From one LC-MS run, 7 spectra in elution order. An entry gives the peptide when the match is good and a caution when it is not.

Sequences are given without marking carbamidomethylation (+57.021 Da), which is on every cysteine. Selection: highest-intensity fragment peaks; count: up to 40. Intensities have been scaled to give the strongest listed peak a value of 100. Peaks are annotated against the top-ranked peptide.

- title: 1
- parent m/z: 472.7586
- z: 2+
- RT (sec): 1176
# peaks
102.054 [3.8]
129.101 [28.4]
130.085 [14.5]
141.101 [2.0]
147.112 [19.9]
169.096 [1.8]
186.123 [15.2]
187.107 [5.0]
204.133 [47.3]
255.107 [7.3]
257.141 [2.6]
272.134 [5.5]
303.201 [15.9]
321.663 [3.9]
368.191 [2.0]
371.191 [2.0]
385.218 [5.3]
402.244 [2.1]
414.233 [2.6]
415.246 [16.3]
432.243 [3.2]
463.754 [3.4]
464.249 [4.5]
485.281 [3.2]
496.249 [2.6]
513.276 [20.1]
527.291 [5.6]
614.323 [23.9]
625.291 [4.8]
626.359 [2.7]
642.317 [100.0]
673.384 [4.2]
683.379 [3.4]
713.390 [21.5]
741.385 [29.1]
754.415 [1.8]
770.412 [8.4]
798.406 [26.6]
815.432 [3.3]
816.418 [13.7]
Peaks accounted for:
- 102.05: Imm-E
- 129.10: y1-H2O+
- 130.09: y1-NH3+
- 147.11: y1+
- 186.12: y2-H2O+
- 187.11: y2-NH3+
- 204.13: y2+
- 255.11: b2-NH3+
- 257.14: b4++
- 272.13: b2+
- 303.20: y3+
- 321.66: b5++
- 368.19: b3-NH3+
- 371.19: int(LQE)
- 385.22: b3+
- 414.23: y4-H2O+
- 415.25: y7++
- 432.24: y4+
- 463.75: precursor-H2O++
- 464.25: precursor-NH3++
- 485.28: a4+
- 496.25: b4-NH3+
- 513.28: b4+
- 527.29: int(RLQE)
- 614.32: a5+
- 625.29: b5-NH3+
- 642.32: b5+
- 673.38: y6+
- 713.39: a6+
- 741.39: b6+
- 770.41: a7+
- 798.41: b7+
Peptide call: DRLQEVGK
Confidence: very high, 99%
PTMs: none
Formula: C39H69N13O14
Mass error: -6.4 ppm
Cleavages seen: 7 of 7
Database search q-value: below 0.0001
Order not shown by the fragments: none

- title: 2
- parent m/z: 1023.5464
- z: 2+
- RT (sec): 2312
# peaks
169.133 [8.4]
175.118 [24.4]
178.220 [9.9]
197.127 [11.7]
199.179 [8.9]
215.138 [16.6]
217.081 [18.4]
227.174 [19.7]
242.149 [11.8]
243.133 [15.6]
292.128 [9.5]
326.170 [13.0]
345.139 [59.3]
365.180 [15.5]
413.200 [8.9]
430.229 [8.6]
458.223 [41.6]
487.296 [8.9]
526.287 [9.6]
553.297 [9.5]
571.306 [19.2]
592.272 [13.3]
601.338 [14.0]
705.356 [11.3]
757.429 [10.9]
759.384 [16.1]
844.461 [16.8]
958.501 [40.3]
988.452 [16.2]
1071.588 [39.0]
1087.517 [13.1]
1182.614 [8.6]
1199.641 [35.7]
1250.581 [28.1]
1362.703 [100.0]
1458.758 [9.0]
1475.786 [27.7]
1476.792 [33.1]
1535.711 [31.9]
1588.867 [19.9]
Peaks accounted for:
- 175.12: y1+
- 199.18: int(IL-CO)
- 217.08: b2+
- 227.17: int(IL)
- 242.15: int(QI)
- 292.13: int(YQ)
- 345.14: b3+
- 430.23: a4+
- 458.22: b4+
- 487.30: y4+
- 553.30: b5-H2O+
- 571.31: b5+
- 601.34: y5+
- 757.43: y7+
- 844.46: y8+
- 958.50: y9+
- 1071.59: y10+
- 1182.61: y11-NH3+
- 1199.64: y11+
- 1362.70: y12+
- 1458.76: y13-NH3+
- 1475.79: y13+
- 1476.79: y13+ isotope
- 1588.87: y14+
Peptide call: SEQILIYQLNSGVNAQIR
Confidence: very high, 99%
PTMs: none
Formula: C89H148N26O29
Mass error: -6.0 ppm
Cleavages seen: 13 of 17
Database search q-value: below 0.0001
Order not shown by the fragments: S1-E2, G12-V13, A15-I17

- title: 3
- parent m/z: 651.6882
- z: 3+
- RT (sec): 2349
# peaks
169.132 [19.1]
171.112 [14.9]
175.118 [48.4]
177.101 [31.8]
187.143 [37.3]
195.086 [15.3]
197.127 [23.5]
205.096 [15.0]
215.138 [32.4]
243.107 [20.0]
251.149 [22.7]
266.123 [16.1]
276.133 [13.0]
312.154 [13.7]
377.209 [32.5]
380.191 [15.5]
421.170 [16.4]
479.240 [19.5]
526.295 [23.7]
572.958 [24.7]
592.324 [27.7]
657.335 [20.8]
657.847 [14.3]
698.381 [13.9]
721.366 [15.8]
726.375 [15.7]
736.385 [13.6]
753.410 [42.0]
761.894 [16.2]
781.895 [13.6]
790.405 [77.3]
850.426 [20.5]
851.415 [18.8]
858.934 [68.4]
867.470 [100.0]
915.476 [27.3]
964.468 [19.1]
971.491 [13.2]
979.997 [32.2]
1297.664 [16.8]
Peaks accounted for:
- 187.14: a2+
- 197.13: b2-H2O+
- 215.14: b2+
- 380.19: int(HLE)
- 479.24: int(PLMH)
- 526.30: y4+
- 592.32: int(PLMHL)
- 657.34: y5+
- 698.38: b6+
- 721.37: int(PLMHLE)
- 867.47: y7+
Peptide call: ITLQNQFQIPLMHLEK
Confidence: high, 90%
PTMs: none
Formula: C89H145N23O24S
Mass error: -6.4 ppm
Cleavages seen: 5 of 15
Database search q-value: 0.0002
Order not shown by the fragments: I1-T2, L3-Q6, F7-I9, P10-L11, H13-K16

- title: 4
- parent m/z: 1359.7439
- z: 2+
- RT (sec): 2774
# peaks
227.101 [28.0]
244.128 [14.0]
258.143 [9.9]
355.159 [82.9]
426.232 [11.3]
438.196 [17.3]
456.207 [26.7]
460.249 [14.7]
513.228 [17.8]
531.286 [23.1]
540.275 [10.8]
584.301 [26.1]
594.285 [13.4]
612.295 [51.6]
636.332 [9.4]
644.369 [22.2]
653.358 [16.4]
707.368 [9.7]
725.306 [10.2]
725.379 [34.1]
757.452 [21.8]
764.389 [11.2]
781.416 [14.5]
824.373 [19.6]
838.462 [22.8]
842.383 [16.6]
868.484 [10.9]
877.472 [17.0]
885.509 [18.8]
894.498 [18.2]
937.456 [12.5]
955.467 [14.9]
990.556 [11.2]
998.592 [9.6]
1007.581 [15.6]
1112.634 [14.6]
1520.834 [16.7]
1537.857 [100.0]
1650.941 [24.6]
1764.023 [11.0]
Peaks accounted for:
- 227.10: int(EP)
- 258.14: y2-NH3+
- 355.16: int(PEQ)
- 426.23: int(IPTN)
- 456.21: int(PEQT)
- 460.25: y4+
- 513.23: int(PEQTG)
- 531.29: y5+
- 540.28: int(PTNLN)
- 612.30: int(PEQTGV)
- 644.37: y6+
- 653.36: int(PTNLNL)
- 725.31: b7-H2O+
- 757.45: y7+
- 824.37: b8-H2O+
- 842.38: b8+
- 868.48: y8-NH3+
- 885.51: y8+
- 937.46: b9-H2O+
- 955.47: b9+
- 998.59: y9+
- 1112.63: y10+
- 1520.83: y14-NH3+
- 1537.86: y14+
- 1650.94: y15+
- 1764.02: y16+
Peptide call: TEPEQTGVIIIPTNLNLQLLANAQK
Confidence: high, 90%
PTMs: none
Formula: C120H204N32O39
Mass error: -8.5 ppm
Cleavages seen: 11 of 24
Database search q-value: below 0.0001
Order not shown by the fragments: T1-V8, P12-L15, N22-K25

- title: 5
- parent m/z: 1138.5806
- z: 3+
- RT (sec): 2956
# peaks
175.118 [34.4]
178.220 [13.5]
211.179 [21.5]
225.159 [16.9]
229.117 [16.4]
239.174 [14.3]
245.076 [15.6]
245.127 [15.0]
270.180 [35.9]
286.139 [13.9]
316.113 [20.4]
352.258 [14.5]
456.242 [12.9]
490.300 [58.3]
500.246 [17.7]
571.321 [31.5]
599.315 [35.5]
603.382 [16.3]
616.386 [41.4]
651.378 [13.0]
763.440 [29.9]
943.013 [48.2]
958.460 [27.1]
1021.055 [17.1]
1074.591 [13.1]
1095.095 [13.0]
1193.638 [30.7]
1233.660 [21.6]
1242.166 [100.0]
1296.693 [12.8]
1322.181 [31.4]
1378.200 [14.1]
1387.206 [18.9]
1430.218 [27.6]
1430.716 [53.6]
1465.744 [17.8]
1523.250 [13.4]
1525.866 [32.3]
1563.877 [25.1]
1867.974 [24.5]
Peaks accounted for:
- 175.12: y1+
- 229.12: int(DL)
- 245.13: int(PF)
- 270.18: b3+
- 286.14: int(VDA)
- 500.25: int(PPTFG)
- 599.32: int(PPTFGV)
- 616.39: y5+
- 763.44: y15++
- 943.01: y18++
- 1021.06: y20++
- 1193.64: y23++
- 1233.66: y24-NH3++
- 1242.17: y24++
- 1296.69: y13-NH3+
- 1322.18: y25++
- 1378.20: y26-NH3++
- 1430.22: y27++
- 1430.72: y27++ isotope
- 1465.74: y28++
- 1523.25: y29++
- 1525.87: y15+
Peptide call: LGVVDASECPPTFGVPFDLVNGIIAGGDTAIRR
Confidence: high, 90%
PTMs: only the fixed ones
Formula: C151H241N41O47S
Mass error: -7.3 ppm
Cleavages seen: 12 of 32
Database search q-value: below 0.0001
Order not shown by the fragments: L1-V3, S7-E8, P11-F13, G14-V15, P16-D18, L19-D28, T29-R32

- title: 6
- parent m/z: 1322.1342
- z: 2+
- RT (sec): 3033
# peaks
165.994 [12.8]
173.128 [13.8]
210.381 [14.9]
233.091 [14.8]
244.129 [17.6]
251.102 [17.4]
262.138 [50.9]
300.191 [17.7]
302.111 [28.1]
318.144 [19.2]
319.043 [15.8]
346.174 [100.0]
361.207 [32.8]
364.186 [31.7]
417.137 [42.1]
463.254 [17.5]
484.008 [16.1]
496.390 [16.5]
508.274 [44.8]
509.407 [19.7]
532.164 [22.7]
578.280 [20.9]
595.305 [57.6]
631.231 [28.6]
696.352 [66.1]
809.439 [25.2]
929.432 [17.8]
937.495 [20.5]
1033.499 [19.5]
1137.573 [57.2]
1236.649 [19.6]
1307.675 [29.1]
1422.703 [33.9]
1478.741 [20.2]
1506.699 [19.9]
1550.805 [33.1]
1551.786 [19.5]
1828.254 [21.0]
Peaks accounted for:
- 233.09: b2-H2O+
- 244.13: y2-H2O+
- 251.10: b2+
- 262.14: y2+
- 300.19: int(SIV)
- 302.11: int(DW)
- 346.17: b3-H2O+
- 361.21: y3+
- 364.19: b3+
- 417.14: int(DWD)
- 463.25: b4+
- 508.27: y4+
- 532.16: int(DWDD)
- 578.28: b5+
- 595.31: y5+
- 696.35: y6+
- 809.44: y7+
- 937.50: y8+
- 1033.50: y18++
- 1137.57: y10+
- 1236.65: y11+
- 1307.68: y12+
- 1422.70: y13+
- 1506.70: b13+
- 1550.81: y14+
Peptide call: YSIVDWDDVKDAVAEQITSFVDK
Confidence: very high, 99%
PTMs: none
Formula: C119H179N27O41
Mass error: -8.1 ppm
Cleavages seen: 16 of 22
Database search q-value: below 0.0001
Order not shown by the fragments: Y1-S2, W6-V9, A14-E15, D22-K23

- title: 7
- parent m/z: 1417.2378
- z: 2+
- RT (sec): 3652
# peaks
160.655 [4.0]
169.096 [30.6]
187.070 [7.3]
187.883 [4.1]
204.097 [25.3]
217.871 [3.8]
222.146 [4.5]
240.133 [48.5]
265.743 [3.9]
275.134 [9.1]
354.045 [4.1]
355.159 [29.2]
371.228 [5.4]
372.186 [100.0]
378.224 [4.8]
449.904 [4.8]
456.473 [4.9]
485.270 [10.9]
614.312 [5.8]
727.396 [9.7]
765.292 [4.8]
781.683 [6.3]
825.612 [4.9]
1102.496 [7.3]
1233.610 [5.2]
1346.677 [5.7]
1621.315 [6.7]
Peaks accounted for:
- 169.10: int(PA)
- 187.07: y2-NH3+
- 204.10: y2+
- 240.13: int(PAA)
- 275.13: y3+
- 355.16: y4-NH3+
- 371.23: int(TGIV)
- 372.19: y4+
- 485.27: y5+
- 1102.50: b11-H2O+
- 1233.61: b12+
- 1346.68: b13+
Peptide call: ELELGAATM(ox)TSLLYLIDQTGIVIPAAN
Confidence: low, 60%

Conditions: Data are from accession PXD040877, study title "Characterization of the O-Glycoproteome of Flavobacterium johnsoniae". This sample is of Flavobacterium johnsoniae UW101 origin. Enzymatic digestion was performed using trypsin. Analysis was carried out on Orbitrap Fusion Lumos.